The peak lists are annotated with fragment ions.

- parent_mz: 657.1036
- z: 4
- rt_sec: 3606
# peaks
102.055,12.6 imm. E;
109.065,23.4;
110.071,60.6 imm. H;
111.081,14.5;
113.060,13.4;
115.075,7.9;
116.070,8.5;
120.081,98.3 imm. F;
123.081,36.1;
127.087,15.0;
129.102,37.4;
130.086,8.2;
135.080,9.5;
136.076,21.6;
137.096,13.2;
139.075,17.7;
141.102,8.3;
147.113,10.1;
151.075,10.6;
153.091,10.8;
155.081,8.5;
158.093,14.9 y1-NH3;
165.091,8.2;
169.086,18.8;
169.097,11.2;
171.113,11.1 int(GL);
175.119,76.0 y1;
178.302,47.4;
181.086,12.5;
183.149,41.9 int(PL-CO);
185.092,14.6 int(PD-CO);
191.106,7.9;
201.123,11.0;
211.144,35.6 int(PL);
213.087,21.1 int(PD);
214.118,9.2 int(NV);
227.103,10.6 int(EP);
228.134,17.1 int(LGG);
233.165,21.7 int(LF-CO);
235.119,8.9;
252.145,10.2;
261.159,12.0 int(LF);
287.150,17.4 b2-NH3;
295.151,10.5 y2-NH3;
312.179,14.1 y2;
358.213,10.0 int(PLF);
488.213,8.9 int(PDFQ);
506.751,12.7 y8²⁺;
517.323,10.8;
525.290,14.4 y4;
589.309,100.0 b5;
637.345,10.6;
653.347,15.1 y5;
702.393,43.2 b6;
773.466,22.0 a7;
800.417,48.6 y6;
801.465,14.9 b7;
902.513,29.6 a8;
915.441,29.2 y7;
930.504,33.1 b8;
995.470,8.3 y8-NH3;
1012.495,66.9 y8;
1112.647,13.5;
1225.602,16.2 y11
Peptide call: FRGLDLVEPLFLGGVPDFQNVHR [0.99]
Modifications: none; Error: -0.4 ppm; Cleavages seen: 12 of 22; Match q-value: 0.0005; Taxon: Scylla paramamosain

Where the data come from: The sample was taken from Scylla paramamosain. Peptides were generated by digestion with trypsin. Which instrument and fragmentation? Orbitrap Fusion Lumos and HCD.